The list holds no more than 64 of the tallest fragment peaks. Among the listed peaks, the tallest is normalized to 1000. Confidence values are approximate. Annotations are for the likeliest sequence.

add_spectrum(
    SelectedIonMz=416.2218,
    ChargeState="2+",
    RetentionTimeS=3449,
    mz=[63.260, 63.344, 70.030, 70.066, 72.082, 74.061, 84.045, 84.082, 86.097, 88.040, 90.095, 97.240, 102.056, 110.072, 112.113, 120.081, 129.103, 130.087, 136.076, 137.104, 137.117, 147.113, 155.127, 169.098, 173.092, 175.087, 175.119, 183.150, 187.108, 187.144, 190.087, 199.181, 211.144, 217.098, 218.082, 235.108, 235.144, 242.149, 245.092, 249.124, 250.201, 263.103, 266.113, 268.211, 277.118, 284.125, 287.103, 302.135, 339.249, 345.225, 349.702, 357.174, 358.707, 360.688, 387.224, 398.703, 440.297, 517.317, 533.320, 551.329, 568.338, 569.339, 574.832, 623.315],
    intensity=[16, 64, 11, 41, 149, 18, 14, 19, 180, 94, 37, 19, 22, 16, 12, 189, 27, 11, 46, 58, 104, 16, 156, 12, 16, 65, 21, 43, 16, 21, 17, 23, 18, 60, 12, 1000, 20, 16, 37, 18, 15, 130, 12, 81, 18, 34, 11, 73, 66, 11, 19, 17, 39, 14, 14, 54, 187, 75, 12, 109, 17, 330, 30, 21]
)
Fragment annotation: y1 +K[+8.0142] (155.127), y2 +L (268.211), y3 +A (339.249), y4 +T (440.297), y5 +E (569.339), y6++ +F (358.707), b2 +DF (263.103), y1-H2O (137.117), y2-H2O (250.201), y5-H2O (551.329), y6-H2O++ (349.702), b2-H2O (245.092), a1 (88.040), a2 (235.108), int. TA (173.092), int. FE-CO (249.124), int. FE (277.118), int. ETA-H2O (284.125), int. ETA (302.135), imm(T) (74.061), imm(E-H2O) (84.045), imm(L/I) (86.097), imm(E) (102.056), imm(F) (120.081)
Top hit: DFETALK[+8.0142], probability 0.99
Mods: a heavy SILAC label on K7
Molecular formula: C31[13C]6H58N6[15N]2O13
Intensity explained: 72%
Backbone bonds with an ion: 6 of 6
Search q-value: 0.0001
Source protein: Stress-induced-phosphoprotein 1 (Stip1, Q9VPN5)
Location: 190-196
Protein's organism: Drosophila melanogaster
Observed mass: 830.429 Da

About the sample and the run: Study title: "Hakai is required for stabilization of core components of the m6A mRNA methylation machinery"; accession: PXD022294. The sample material stems from Drosophila melanogaster. Recorded for this sample: strain: S2R+; material: cells; silac mix: Hakai knockdown (heavy) vs lacZ control knockdown (light), forward. Protease: trypsin. The instrument was Q Exactive Plus, and the fragmentation method was HCD.